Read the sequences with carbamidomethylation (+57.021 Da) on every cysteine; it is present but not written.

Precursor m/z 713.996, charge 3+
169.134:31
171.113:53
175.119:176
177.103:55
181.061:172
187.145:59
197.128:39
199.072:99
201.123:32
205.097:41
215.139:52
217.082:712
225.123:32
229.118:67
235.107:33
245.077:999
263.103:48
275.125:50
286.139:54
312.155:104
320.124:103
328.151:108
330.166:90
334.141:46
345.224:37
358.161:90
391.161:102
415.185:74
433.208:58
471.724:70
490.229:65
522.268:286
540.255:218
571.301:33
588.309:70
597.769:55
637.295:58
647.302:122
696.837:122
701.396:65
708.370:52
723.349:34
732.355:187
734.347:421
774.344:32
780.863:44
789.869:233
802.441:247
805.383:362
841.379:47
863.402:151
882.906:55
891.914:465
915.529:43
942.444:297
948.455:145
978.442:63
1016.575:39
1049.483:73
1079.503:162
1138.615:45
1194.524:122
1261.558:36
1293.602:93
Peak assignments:
- y1, 175.119
- y4, 522.268
- y5, 637.295
- y6, 734.347
- y7, 805.383
- y8, 942.444
- y8++, 471.724
- y9, 1079.503
- y9++, 540.255
- y10, 1194.524
- y10++, 597.769
- y11, 1293.602
- y11++, 647.302
- y12++, 696.837
- y13++, 732.355
- y14++, 789.869
- y15++, 863.402
- y16++, 891.914
- y17++, 948.455
- b2, 245.077
- b3, 358.161
- b4, 415.185
- y13-H2O++, 723.349
- y14-H2O++, 780.863
- y16-H2O++, 882.906
- a2, 217.082
- a3, 330.166
- internal-LG, 171.113
- internal-GF-CO, 177.103
- internal-GF, 205.097
- internal-FD-CO, 235.107
- internal-FD, 263.103
- internal-HH, 275.125
- internal-DAV, 286.139
- internal-GFD, 320.124
- internal-FDA, 334.141
- internal-GFDA, 391.161
- internal-LGFD, 433.208
Suggested sequence: DELGFDAVVDHHAPDFAER
Confidence in the match: 0.99
Runners-up: none found
PTMs: none
Chemical formula: C94H134N26O32
Theoretical neutral mass: 2138.9657 Da
Intensity explained: 79%
Cleavages seen: 15 of 18
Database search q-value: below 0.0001
From protein: Oxidoreductase, zinc-binding dehydrogenase family (MXAN_3170, Q1D7K0)
Order taken from the database: D1-E2, F16-E18

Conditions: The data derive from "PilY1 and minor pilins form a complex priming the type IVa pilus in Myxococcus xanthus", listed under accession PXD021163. The specimen is from Myxococcus xanthus DK 1622. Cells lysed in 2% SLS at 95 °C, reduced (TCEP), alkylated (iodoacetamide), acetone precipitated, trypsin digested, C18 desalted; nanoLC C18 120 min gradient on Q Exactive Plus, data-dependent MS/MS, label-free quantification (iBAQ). The sample: strain: DK1622 derivative. Cleaved with trypsin.